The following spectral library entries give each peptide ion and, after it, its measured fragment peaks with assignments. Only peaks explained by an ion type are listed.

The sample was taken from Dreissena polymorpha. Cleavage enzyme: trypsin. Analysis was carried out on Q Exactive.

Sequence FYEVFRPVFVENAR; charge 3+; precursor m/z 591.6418
[136.076, 932] immonium Y
[157.108, 27] y1-H2O+
[158.092, 44] y1-NH3+
[175.119, 303] y1+
[283.144, 729] a2+
[311.137, 85] b2+
[466.256, 33] y8++
[489.232, 80] y4+
[535.792, 39] y9-NH3++
[588.315, 117] y5+
[617.839, 212] y10++
[667.375, 450] y11++
[707.350, 72] b11++
[722.892, 124] y12-H2O++
[731.894, 999] y12++
[735.375, 117] y6+
[813.426, 420] y13++
[931.500, 492] y8+
[1217.634, 78] y10-NH3+
How sure: 99%

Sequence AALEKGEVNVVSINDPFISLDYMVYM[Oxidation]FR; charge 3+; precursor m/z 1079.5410
[230.077, 57] internal ND
[240.134, 48] internal EK-H2O
[243.133, 58] internal LE
[245.128, 507] internal PF
[256.165, 93] b3+
[258.145, 52] internal EK
[313.187, 72] internal VNV
[315.166, 66] internal EKG
[322.188, 152] y2+
[327.130, 50] internal NDP
[343.163, 124] internal EVN
[358.212, 175] internal PFI
[360.155, 143] internal DPF
[385.210, 97] b4+
[405.224, 75] y3-CH4SO+
[414.233, 67] internal KGEV
[430.192, 220] internal SIND
[445.245, 92] internal PFIS
[456.744, 121] b9++
[469.223, 183] y3+
[474.198, 54] internal NDPF
[506.277, 111] b10++
[513.302, 75] b5+
[568.289, 243] y4-CH4SO+
[570.330, 51] b6+
[590.324, 70] b12-H2O++
[599.329, 58] b12++
[632.286, 411] y4+
[667.356, 173] y5-CH4SO+
[673.352, 92] internal PFISLD
[699.368, 216] b7+
[731.355, 285] y5+
[849.406, 56] y13++
[862.392, 277] y6+
[895.451, 95] b9-NH3+
[912.482, 431] b9+
[940.497, 50] b18-NH3++
[961.459, 420] y7-CH4SO+
[994.524, 116] b10-NH3+
[1011.549, 512] b10+
[1025.457, 396] y7+
[1076.485, 486] y8-CH4SO+
[1093.589, 109] b11-NH3+
[1110.618, 408] b11+
[1140.486, 538] y8+
[1179.635, 181] b12-H2O+
[1189.572, 283] y9-CH4SO+
[1197.649, 142] b12+
[1253.572, 289] y9+
[1276.604, 931] y10-CH4SO+
[1310.735, 97] b13+
[1322.594, 48] y10-H2O+
[1340.602, 999] y10+
[1389.688, 244] y11-CH4SO+
[1424.764, 104] b14+
[1453.686, 233] y11+
[1522.769, 61] b15-NH3+
[1536.750, 106] y12-CH4SO+
[1539.803, 376] b15+
[1600.764, 88] y12+
[1633.806, 512] y13-CH4SO+
[1697.809, 348] y13+
[1748.838, 70] y14-CH4SO+
[1749.828, 94] y14-CH4SO+ M+1
[1812.854, 78] y14+
[1926.860, 74] y15+
How sure: 99%

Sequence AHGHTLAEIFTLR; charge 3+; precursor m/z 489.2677
[102.055, 96] immonium E
[110.072, 223] immonium H
[112.087, 37] immonium R-NH3
[120.081, 999] immonium F
[158.093, 105] y1-NH3+
[167.093, 32] internal HG-CO
[175.119, 541] y1+
[181.108, 29] a2+
[187.144, 146] internal TL-CO
[195.087, 130] internal HG
[197.129, 31] internal TL-H2O
[201.086, 82] internal AE
[202.094, 28] b4++
[209.104, 151] b2+
[215.138, 149] internal TL
[231.112, 39] internal FT-H2O
[243.614, 95] b5-H2O++
[249.124, 37] internal FT
[252.620, 96] b5++
[271.177, 109] y2-NH3+
[278.122, 38] internal GHT-H2O
[288.204, 85] y2+
[296.133, 46] internal GHT
[300.155, 30] b6-H2O++
[309.161, 132] b6++
[344.681, 162] b7++
[372.227, 32] y3-NH3+
[375.188, 91] a4+
[389.250, 303] y3+
[403.181, 150] b4+
[409.201, 37] b8++
[486.221, 226] b5-H2O+
[504.232, 141] b5+
[518.310, 85] y4-H2O+
[519.290, 78] y4-NH3+
[536.319, 654] y4+
[617.315, 101] b6+
[649.404, 351] y5+
[688.351, 91] b7+
[760.436, 91] y6-H2O+
[778.433, 362] y6+
[799.380, 36] b8-H2O+
[817.393, 140] b8+
[849.479, 466] y7+
[962.560, 32] y8+
How sure: 99%